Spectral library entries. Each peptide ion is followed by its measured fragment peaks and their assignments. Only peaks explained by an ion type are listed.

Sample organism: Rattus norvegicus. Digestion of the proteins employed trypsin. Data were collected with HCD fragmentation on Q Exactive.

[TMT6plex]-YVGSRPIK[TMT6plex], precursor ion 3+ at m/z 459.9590
BEGIN PEAKS
(230.170 100%) (tag ion)
(586.412 91%) (y_3)
(376.275 86%) (y_1)
(396.731 42%) (b_5++)
(393.233 38%) (b_1)
(549.323 30%) (b_3)
(489.360 29%) (y_2)
(492.301 27%) (b_2)
(112.087 21%) (R-NH3 immonium)
(775.428 20%) (b_5-NH3)
(293.710 19%) (y_3++)
(636.355 17%) (b_4)
(493.323 15%) (y_7++)
(136.076 13%) (Y immonium)
(365.237 11%) (a_1)
(363.247 9%) (y_4-NH3++)
(608.360 8%) (a_4)
(443.787 7%) (y_6++)
(464.307 7%) (a_2)
(869.538 6%) (y_6-NH3)
(453.955 6%) (p-H2O+++)
END PEAKS
Conf.: 0.99

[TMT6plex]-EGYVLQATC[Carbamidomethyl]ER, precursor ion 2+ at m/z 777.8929
BEGIN PEAKS
(678.366 100%) (b_4)
(175.119 78%) (y_1)
(230.170 75%) (tag ion)
(579.297 74%) (b_3)
(1196.572 69%) (y_10)
(791.449 60%) (b_5)
(359.212 49%) (b_1)
(919.508 47%) (b_6)
(331.218 39%) (a_1)
(551.303 36%) (a_3)
(877.419 35%) (y_7)
(416.234 29%) (b_2)
(976.487 27%) (y_8)
(990.544 23%) (b_7)
(447.165 22%) (y_3-NH3)
(636.277 21%) (y_5)
(764.335 21%) (y_6)
(650.371 18%) (a_4)
(768.886 17%) (p-H2O++)
(133.043 14%) (C(cam) immonium)
(1139.552 13%) (y_9)
(158.092 12%) (y_1-NH3)
(1091.594 12%) (b_8)
(262.085 11%) (int TC[Carbamidomethyl])
(242.150 11%) (int LQ)
(287.135 10%) (y_2-NH3)
(565.240 10%) (y_4)
(290.080 9%) (int C[Carbamidomethyl]E)
(548.213 9%) (y_4-NH3)
(304.161 9%) (y_2)
(464.192 9%) (y_3)
(747.309 8%) (y_6-NH3)
(112.087 8%) (R-NH3 immonium)
(891.514 8%) (a_6)
(320.160 7%) (int GYV)
(136.076 7%) (Y immonium)
(101.071 6%) (Q immonium)
(619.251 6%) (y_5-NH3)
(1073.583 6%) (b_8-H2O)
(763.453 5%) (a_5)
(391.128 5%) (int TC[Carbamidomethyl]E)
(860.394 4%) (y_7-NH3)
END PEAKS
Conf.: 0.99

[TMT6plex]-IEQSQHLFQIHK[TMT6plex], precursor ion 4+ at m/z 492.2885
BEGIN PEAKS
(110.072 100%) (H immonium)
(376.276 61%) (y_1)
(513.335 50%) (y_2)
(476.756 38%) (b_6++)
(230.170 30%) (tag ion)
(257.171 30%) (y_2++)
(472.297 27%) (b_2)
(815.446 27%) (b_5)
(533.298 19%) (b_7++)
(600.355 17%) (b_3)
(101.071 17%) (Q immonium)
(343.254 15%) (b_1)
(251.150 12%) (int HL)
(626.418 11%) (y_3)
(120.081 11%) (F immonium)
(687.387 11%) (b_4)
(606.832 10%) (b_8++)
(223.155 10%) (int HL-CO)
(276.134 8%) (int FQ)
(901.544 8%) (y_5)
(451.277 7%) (y_5++)
(670.861 7%) (b_9++)
(468.243 7%) (b_6-NH3++)
(669.376 6%) (b_4-H2O)
(315.259 6%) (a_1)
(576.348 6%) (y_7++)
(787.451 6%) (a_5)
(526.277 5%) (int QHLF)
(369.229 5%) (y_4-NH3++)
(507.819 5%) (y_6++)
(389.218 4%) (int LFQ)
(384.567 4%) (y_7+++)
(444.302 4%) (a_2)
(754.476 4%) (y_4)
(233.165 4%) (int LF-CO)
(797.436 4%) (b_5-H2O)
(572.361 3%) (a_3)
(659.391 3%) (a_4)
(524.786 3%) (b_7-NH3++)
(313.713 3%) (y_3++)
(952.504 3%) (b_6)
(261.160 3%) (int LF)
(467.751 3%) (b_6-H2O++)
(737.451 2%) (y_4-NH3)
(662.349 2%) (b_9-NH3++)
(102.055 2%) (E immonium)
(495.325 2%) (y_2-H2O)
(398.219 2%) (int HLF)
(798.423 2%) (b_5-NH3)
END PEAKS
Conf.: 0.99

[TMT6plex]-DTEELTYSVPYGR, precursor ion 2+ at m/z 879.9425
BEGIN PEAKS
(492.256 100%) (y_4)
(230.170 84%) (tag ion)
(704.330 80%) (b_4)
(345.197 78%) (b_1)
(1414.684 71%) (y_12)
(475.230 71%) (y_4-NH3)
(817.413 56%) (b_5)
(1168.557 52%) (b_8)
(1150.546 51%) (b_8-H2O)
(175.119 50%) (y_1)
(918.462 47%) (b_6)
(136.076 46%) (Y immonium)
(870.934 44%) (p-H2O++)
(575.288 44%) (b_3)
(1055.549 41%) (y_9)
(233.128 41%) (int PY-CO)
(1184.595 38%) (y_10)
(942.467 37%) (y_8)
(900.451 30%) (b_6-H2O)
(1081.523 28%) (b_7)
(1249.614 28%) (b_9-H2O)
(261.123 24%) (int PY)
(841.422 24%) (y_7)
(676.336 24%) (a_4)
(678.359 19%) (y_6)
(1063.512 19%) (b_7-H2O)
(789.417 18%) (a_5)
(1313.639 18%) (y_11)
(418.251 18%) (a_2)
(591.326 17%) (y_5)
(158.093 17%) (y_1-NH3)
(547.293 16%) (a_3)
(112.087 15%) (R-NH3 immonium)
(232.141 15%) (y_2)
(446.246 14%) (b_2)
(378.178 14%) (y_3-NH3)
(318.145 11%) (int PYG)
(1267.626 10%) (b_9)
END PEAKS
Conf.: 0.99

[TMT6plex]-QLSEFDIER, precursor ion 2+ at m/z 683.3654
BEGIN PEAKS
(175.119 100%) (y_1)
(949.482 90%) (b_6)
(417.245 88%) (y_3)
(230.170 48%) (tag ion)
(358.229 48%) (b_1)
(687.387 29%) (b_4)
(330.234 25%) (a_1)
(1008.499 22%) (y_8)
(471.313 22%) (b_2)
(895.414 17%) (y_7)
(120.081 16%) (F immonium)
(679.341 16%) (y_5)
(558.345 15%) (b_3)
(287.135 13%) (y_2-NH3)
(158.092 13%) (y_1-NH3)
(834.455 10%) (b_5)
(1062.568 9%) (b_7)
(659.393 8%) (a_4)
(304.161 8%) (y_2)
(263.102 7%) (int FD)
(243.134 7%) (int IE)
(217.082 6%) (int SE)
(479.178 6%) (int SEFD)
(102.055 6%) (E immonium)
(674.359 6%) (p-H2O++)
(443.317 6%) (a_2)
(112.087 6%) (R-NH3 immonium)
(532.273 6%) (y_4)
(674.853 5%) (p-NH3++)
(201.123 5%) (int LS)
(215.139 4%) (int IE-CO)
(808.382 4%) (y_6)
(515.246 4%) (y_4-NH3)
(806.461 4%) (a_5)
(932.458 4%) (b_6-NH3)
(540.333 4%) (b_3-H2O)
(400.219 3%) (y_3-NH3)
(669.375 3%) (b_4-H2O)
END PEAKS
Conf.: 0.99